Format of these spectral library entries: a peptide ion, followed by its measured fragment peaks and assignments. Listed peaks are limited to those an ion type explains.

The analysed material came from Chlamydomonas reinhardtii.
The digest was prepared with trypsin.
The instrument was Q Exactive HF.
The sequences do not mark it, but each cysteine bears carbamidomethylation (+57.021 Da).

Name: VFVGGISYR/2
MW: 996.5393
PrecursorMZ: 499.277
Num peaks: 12
120.081 5 imm(F)
136.076 4 imm(Y)
175.119 5 y(1)
219.149 12 a(2)
247.144 9 b(2)
251.102 17 int(SY)
338.182 6 y(2)
538.292 2 y(4)
595.315 12 y(5)
652.340 76 y(6)
751.409 100 y(7)
898.477 20 y(8)
ID confidence: firm, 99%

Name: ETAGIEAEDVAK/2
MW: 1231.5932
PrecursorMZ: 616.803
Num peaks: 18
129.102 10 y(1)-H2O
147.112 5 y(1)
201.123 6 y(2)-NH3
203.102 3 a(2)
213.085 9 b(2)-H2O
218.149 5 y(2)
284.124 10 b(3)-H2O
317.217 4 y(3)
341.145 15 b(4)-H2O
359.153 3 b(4)
414.235 4 y(4)-H2O
432.247 8 y(4)
445.154 8 int(EAED)
632.325 47 y(6)
743.355 18 y(7)-H2O
761.369 100 y(7)
931.471 54 y(9)
1002.512 20 y(10)
ID confidence: firm, 99%